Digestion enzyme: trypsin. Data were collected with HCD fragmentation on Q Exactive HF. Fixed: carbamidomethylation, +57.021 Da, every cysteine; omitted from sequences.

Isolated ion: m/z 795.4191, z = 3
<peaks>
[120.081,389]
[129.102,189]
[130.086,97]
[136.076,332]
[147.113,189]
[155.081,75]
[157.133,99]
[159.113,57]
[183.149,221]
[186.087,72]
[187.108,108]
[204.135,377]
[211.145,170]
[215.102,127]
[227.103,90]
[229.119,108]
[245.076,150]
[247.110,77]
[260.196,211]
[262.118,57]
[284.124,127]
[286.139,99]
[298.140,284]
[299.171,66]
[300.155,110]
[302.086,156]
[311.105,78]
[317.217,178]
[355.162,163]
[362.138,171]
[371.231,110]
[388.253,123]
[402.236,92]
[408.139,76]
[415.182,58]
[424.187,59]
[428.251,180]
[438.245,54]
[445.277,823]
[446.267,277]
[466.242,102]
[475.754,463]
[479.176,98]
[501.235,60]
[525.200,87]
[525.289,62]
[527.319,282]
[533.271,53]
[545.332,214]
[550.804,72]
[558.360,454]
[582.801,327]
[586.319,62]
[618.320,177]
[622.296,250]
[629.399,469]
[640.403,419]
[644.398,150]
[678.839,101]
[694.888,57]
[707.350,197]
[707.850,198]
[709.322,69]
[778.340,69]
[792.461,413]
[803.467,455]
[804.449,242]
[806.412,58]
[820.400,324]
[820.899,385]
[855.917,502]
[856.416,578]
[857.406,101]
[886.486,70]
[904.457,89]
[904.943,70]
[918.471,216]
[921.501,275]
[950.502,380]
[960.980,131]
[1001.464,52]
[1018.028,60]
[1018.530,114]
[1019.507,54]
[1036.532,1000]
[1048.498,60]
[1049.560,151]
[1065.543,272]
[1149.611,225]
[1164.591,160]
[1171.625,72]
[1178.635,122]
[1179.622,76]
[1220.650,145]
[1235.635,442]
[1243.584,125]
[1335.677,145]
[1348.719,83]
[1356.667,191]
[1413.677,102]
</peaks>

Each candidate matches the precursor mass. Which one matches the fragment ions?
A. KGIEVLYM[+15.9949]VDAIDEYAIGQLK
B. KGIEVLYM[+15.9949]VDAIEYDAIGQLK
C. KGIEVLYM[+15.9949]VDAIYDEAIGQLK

Candidate A: KGIEVLYM[+15.9949]VDAIDEYAIGQLK.

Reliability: high, 99%
What each peak is: y1-H2O 129.102 | y1-NH3 130.086 | Y immonium 136.076 | y1 147.113 | internal GQ 186.087 | internal VD-CO 187.108 | internal VD 215.102 | internal EV 229.119 | internal DE 245.076 | internal M[+15.9949]V 247.110 | y2 260.196 | internal VDA 286.139 | internal IGQ 299.171 | internal GIE 300.155 | internal YM[+15.9949] 311.105 | internal M[+15.9949]VD 362.138 | y3-NH3 371.231 | y3 388.253 | b7^2+ 402.236 | internal DEY 408.139 | internal DAID 415.182 | internal LYM[+15.9949] 424.187 | b4 428.251 | y4 445.277 | b8^2+ 475.754 | internal DEYA 479.176 | internal YM[+15.9949]VD 525.200 | b9^2+ 525.289 | b5 527.319 | y5 558.360 | b10^2+ 582.801 | b11^2+ 618.320 | y6 629.399 | b6 640.403 | y7 792.461 | b7 803.467 | b16-H2O^2+ 904.943 | y8 921.501 | b8 950.502 | y9-H2O 1018.530 | y9-NH3 1019.507 | y9 1036.532 | b9 1049.560 | y10 1149.611 | b10 1164.591 | y11 1220.650 | b11 1235.635 | y12 1335.677 | b12 1348.719